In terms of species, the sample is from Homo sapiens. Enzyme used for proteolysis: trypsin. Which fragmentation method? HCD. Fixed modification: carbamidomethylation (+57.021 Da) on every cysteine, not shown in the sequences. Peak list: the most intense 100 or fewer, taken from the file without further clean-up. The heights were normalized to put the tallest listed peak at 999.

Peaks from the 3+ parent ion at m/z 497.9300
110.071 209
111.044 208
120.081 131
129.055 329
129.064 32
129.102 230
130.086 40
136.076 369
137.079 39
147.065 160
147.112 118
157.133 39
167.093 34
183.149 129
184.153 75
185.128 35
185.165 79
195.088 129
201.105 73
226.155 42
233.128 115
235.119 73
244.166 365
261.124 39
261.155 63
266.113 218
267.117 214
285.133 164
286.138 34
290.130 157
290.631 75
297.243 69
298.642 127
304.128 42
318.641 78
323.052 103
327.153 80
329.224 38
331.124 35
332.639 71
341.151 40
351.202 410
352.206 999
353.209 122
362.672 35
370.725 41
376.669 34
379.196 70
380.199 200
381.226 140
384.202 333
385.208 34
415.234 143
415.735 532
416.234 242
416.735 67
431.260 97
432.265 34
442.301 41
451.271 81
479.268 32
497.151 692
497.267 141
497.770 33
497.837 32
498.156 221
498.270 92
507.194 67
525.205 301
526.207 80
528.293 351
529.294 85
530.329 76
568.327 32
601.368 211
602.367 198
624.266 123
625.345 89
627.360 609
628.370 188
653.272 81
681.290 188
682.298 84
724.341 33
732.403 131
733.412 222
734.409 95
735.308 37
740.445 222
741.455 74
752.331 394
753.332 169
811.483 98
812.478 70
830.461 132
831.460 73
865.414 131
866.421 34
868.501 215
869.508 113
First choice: GHNTN(+0.98)VGAIVFHPK [0.65]; or GHN(+0.98)TNVGAIVFHPK [0.35]
The fragments leave the site open.
Protein match: U4/U6 small nuclear ribonucleoprotein Prp4 (PRPF4, O43172); Location: 271-284
Interpreted peaks, taking the likeliest candidate: y1 +K 147.112; y2 +P 244.166; y3 +H 381.226; y4 +F 528.293; y5 +V 627.360; y6 +I 740.445; y6²⁺ 370.725; y7 +A 811.483; y8 +G 868.501; b2 +GH 195.088; b5 +NTN(+0.98) 525.205; b6 +V 624.266; b7 +G 681.290; b7²⁺ 341.151; b8 +A 752.331; b8²⁺ 376.669; b9 +I 865.414; y1-H2O 129.102; y1-NH3 130.086; y2-H2O 226.155; b5-H2O 507.194; b6-NH3²⁺ 304.128; b7-NH3²⁺ 332.639; b8-NH3 735.308; a2 167.093; a8 724.341; internal NTN(+0.98) 331.124; internal VFH 384.202; imm. H 110.071; imm. F 120.081; internal VFH 13C 385.208; b5 13C 526.207; y4 13C 529.294; b7 13C 682.298; y6 13C 741.455; b8 13C 753.332; b9 13C 866.421; y8 13C 869.508